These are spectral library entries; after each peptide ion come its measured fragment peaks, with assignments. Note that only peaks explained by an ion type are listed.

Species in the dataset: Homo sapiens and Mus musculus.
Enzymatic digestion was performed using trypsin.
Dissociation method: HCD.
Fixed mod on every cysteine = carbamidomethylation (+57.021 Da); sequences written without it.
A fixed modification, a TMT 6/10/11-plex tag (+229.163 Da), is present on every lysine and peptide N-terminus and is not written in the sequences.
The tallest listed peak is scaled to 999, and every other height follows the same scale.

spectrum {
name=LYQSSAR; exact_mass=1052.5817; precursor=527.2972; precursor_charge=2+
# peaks
• 112.09 — 73 R-NH3 immonium,
• 136.08 — 128 Y immonium,
• 157.11 — 26 y1-H2O,
• 158.09 — 286 y1-NH3,
• 159.08 — 41 internal-SA,
• 175.12 — 884 y1,
• 198.09 — 24 internal-QS-H2O,
• 216.10 — 30 internal-QS,
• 229.13 — 205 y2-NH3,
• 230.17 — 999 cleaved tag,
• 246.16 — 87 y2,
• 292.13 — 128 internal-YQ,
• 315.26 — 326 a1,
• 316.16 — 101 y3-NH3,
• 333.19 — 61 y3,
• 343.25 — 469 b1,
• 379.16 — 46 internal-YQS,
• 403.19 — 86 y4-NH3,
• 420.22 — 104 y4,
• 478.32 — 58 a2,
• 506.32 — 456 b2,
• 518.29 — 161 precursor-H2O 2+,
• 518.79 — 166 precursor-H2O 2+ 13C,
• 530.27 — 32 y5-H2O,
• 531.26 — 62 y5-NH3,
• 548.28 — 131 y5,
• 606.38 — 93 a3,
• 634.38 — 406 b3,
• 693.41 — 63 a4,
• 694.32 — 35 y6-NH3,
• 703.40 — 130 b4-H2O,
• 711.34 — 480 y6,
• 721.41 — 295 b4,
• 780.44 — 105 a5,
• 790.43 — 166 b5-H2O,
• 808.44 — 307 b5
}
Est. probability: 0.99